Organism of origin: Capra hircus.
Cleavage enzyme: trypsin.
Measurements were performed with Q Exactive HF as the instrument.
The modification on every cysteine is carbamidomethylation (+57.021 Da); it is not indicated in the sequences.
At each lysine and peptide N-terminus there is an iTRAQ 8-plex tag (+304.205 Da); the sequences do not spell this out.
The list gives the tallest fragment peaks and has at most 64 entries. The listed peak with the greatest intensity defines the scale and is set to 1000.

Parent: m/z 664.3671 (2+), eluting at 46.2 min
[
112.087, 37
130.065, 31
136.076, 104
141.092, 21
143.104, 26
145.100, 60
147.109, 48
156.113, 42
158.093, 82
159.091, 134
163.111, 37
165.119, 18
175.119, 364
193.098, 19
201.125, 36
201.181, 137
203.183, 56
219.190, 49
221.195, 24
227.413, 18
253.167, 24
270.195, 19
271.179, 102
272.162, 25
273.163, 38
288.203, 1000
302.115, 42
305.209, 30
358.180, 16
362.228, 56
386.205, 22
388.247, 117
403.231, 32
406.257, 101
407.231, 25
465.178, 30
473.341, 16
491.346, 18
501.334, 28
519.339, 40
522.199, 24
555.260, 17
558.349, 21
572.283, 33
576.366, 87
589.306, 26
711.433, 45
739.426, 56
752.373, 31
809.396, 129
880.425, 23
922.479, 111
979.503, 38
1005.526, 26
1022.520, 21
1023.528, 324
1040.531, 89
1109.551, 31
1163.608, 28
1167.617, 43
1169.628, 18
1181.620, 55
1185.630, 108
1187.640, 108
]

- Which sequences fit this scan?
  1. TLGYWDLR: confident

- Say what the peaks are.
  288.203: y2, 175.119: y1, 159.091: Imm-W, 809.396: y6, 922.479: y7, 136.076: Imm-Y, 271.179: y2-17, 406.257: b1, 1040.531: b6, 576.366: b3, 158.093: y1-17, 739.426: b4, 711.433: a4, 302.115: int(WD), 519.339: b2, 112.087: Imm-R-17, 572.283: y4-17, 403.231: y3, 752.373: y5, 465.178: int(YWD), 501.334: b2-18, 589.306: y4, 522.199: int(GYWD), 386.205: y3-17, 558.349: b3-18, 1022.520: b6-18, 270.195: y2-18, 491.346: a2